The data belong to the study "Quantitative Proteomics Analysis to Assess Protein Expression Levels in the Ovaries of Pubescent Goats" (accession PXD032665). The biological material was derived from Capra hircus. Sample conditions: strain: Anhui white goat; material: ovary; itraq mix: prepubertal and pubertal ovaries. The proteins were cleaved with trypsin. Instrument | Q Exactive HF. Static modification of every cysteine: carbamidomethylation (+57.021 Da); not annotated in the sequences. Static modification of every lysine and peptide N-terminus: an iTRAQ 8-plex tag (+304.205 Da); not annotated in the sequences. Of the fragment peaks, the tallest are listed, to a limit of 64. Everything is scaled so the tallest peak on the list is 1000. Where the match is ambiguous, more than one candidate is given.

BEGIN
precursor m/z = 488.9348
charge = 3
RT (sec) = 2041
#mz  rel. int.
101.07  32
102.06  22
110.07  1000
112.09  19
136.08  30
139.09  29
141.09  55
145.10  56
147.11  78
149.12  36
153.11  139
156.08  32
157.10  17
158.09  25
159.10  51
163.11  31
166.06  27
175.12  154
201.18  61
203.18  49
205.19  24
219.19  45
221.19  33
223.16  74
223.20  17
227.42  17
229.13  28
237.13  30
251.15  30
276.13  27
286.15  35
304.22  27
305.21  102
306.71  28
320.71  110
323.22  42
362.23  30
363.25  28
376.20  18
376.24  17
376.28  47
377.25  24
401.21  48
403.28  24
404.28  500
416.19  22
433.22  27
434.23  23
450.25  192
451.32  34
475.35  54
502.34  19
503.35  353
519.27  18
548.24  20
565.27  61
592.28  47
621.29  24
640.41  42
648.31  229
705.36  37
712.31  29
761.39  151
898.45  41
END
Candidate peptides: {"VVHIM[+15.9949]DFQR": "secure, 99%"}
Calculated monoisotopic mass: 1463.7862 Da
Explained intensity: 69%
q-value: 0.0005
Source protein: Matrin-3 (MATR3, A0A8C2PFC6)
Location: 447-455
Taxon: Capra hircus
Order not shown by the fragments: F7-Q8
Fragment annotation: {"101.07": "imm. Q", "110.07": "imm. H", "112.09": "imm. R-NH3", "158.09": "y1-NH3", "175.12": "y1", "223.16": "internal HI-CO", "237.13": "internal VH", "251.15": "internal HI", "276.13": "internal FQ", "286.15": "y2-NH3", "320.71": "b3++", "376.28": "a1", "377.25": "b4++", "404.28": "b1", "433.22": "y3-NH3", "450.25": "y3", "475.35": "a2", "503.35": "b2", "548.24": "y4-NH3", "565.27": "y4", "640.41": "b3", "648.31": "y5-CH4SO", "712.31": "y5", "761.39": "y6-CH4SO", "898.45": "y7-CH4SO"}